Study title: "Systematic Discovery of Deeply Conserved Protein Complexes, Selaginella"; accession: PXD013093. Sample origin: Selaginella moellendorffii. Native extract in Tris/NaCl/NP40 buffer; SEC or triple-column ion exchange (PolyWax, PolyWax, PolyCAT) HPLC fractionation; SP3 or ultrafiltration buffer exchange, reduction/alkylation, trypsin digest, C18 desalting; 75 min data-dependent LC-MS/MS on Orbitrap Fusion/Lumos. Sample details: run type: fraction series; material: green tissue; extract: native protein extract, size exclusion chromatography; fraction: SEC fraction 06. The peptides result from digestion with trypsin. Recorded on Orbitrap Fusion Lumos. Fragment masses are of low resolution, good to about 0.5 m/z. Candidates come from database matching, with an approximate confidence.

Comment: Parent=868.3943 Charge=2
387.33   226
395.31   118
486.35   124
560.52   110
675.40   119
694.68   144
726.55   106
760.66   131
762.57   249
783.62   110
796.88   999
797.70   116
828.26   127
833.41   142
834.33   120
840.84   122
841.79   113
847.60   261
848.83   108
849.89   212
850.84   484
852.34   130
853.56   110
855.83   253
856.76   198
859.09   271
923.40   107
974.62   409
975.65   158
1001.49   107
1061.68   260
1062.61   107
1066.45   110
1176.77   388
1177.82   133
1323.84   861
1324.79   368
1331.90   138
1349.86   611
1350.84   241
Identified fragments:
y11 1323.84
b12 1349.86
y8 974.62
y10 1176.77
y11 isotope 1324.79
y9 1061.68
y6 or b7 762.57
b12 isotope 1350.84
y3 387.33
y8 isotope 975.65
b12-18 1331.90
y10 isotope 1177.82
y4 486.35
b6 675.40
b4-18 395.31
b5 560.52
y9 isotope 1062.61
Proposed peptide: DPTVFDSPDEFVPDR (prob. 0.99)
Modifications: none; Precursor error: +0.2 ppm; Bond coverage: 6 of 14; Neutral mass: 1734.774 Da